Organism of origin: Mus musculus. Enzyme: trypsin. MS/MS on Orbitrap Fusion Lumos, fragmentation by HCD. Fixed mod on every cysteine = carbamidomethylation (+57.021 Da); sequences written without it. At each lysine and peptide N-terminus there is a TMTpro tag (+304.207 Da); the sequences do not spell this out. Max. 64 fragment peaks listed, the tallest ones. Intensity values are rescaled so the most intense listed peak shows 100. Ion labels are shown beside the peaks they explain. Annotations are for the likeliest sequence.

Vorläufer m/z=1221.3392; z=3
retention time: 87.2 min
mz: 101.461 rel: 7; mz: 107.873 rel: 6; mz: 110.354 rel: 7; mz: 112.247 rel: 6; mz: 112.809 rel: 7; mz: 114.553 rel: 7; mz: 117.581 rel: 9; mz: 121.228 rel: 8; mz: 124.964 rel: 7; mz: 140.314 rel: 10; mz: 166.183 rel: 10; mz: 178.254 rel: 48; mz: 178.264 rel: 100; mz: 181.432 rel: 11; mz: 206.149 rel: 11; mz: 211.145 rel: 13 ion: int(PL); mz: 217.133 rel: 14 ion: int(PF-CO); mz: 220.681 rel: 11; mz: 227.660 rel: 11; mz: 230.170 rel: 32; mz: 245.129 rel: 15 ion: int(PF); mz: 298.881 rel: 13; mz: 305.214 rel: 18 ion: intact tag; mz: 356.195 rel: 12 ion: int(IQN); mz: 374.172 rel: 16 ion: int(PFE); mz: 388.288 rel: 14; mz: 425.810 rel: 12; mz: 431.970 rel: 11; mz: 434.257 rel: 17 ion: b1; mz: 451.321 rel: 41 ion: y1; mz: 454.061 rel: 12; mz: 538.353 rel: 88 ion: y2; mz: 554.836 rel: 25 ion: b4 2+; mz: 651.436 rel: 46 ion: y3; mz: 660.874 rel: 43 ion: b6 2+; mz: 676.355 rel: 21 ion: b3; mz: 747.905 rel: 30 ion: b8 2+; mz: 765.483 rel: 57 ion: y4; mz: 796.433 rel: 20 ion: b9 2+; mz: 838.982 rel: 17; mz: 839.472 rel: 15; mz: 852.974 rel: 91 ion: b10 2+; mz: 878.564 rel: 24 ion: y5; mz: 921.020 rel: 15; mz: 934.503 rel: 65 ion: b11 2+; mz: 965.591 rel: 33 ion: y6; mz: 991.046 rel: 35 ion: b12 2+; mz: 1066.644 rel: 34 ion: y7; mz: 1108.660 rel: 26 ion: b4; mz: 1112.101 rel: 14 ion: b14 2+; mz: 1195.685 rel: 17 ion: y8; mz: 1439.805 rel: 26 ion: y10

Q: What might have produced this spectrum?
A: EQNKPDSSPLYIQNPFETSLNISK (prob. 99%)

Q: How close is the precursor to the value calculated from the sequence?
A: Against the calculated m/z of 1221.3346, the error is +3.7 ppm.